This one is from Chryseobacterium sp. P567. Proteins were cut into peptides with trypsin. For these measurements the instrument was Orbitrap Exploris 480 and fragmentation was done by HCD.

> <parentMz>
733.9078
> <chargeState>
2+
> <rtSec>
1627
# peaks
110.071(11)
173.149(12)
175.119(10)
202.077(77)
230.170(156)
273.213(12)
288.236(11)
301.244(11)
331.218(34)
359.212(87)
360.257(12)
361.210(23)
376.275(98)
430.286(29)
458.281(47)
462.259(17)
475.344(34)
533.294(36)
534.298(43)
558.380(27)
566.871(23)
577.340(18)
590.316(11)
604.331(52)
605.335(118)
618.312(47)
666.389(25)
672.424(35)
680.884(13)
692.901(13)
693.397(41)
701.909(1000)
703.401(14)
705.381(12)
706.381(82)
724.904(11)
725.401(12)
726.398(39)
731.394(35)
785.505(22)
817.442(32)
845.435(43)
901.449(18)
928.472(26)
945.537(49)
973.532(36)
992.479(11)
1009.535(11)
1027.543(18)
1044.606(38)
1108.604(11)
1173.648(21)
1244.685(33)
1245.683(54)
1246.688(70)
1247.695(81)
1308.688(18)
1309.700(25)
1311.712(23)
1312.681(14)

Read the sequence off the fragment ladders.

The precursor sits at m/z 733.9078 with charge 2+, so the neutral mass is 1465.801 Da.

We read the y series from the C-terminus, starting from water plus a proton (19.018):
y1 376.275: +357.257 = K(+229.16)
y2 475.344: +99.069 = V
y 1009.535: +534.191 = residues not identified by this step
y 1108.604: +99.069 = V
The last y ion falls 358.20 short of MH+, which corresponds to E with the terminal +229.16

In the b series, reading runs from the N-terminus and begins at a proton (1.007):
b1 359.212: +358.205 = E with the terminal +229.16
b2 458.281: +99.069 = V
b3 618.312: +160.031 = C(+57.02)
b4 731.394: +113.082 = L/I
b5 845.435: +114.041 = N
b6 992.479: +147.044 = M(+15.99)
The last b ion falls 456.32 short of MH+ minus water, which corresponds to maybe K(+229.16) + V; order not shown

The spectrum is assigned to (tmt)-EVC(cam)LNM(ox)VK(tmt), calculated mass 1465.804 Da. The masses do not tell L from I, so that choice is not read from the ladders.

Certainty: 0.99
Fragment annotation: 701.909 = precursor-64^2, 230.170 = intact tag, 376.275 = y1, 359.212 = b1, 945.537 = y6-64, 458.281 = b2, 618.312 = b3, 845.435 = b5, 1044.606 = y7-64, 731.394 = b4, 672.424 = y4-64, 475.344 = y2, 331.218 = a1, 817.442 = a5, 430.286 = a2, 558.380 = y3-64, 928.472 = b6-64, 785.505 = y5-64, 1027.543 = b7-64, 703.401 = a4, 725.401 = precursor-17^2, 1108.604 = y7, 590.316 = a3, 724.904 = precursor-18^2, 1009.535 = y6, 992.479 = b6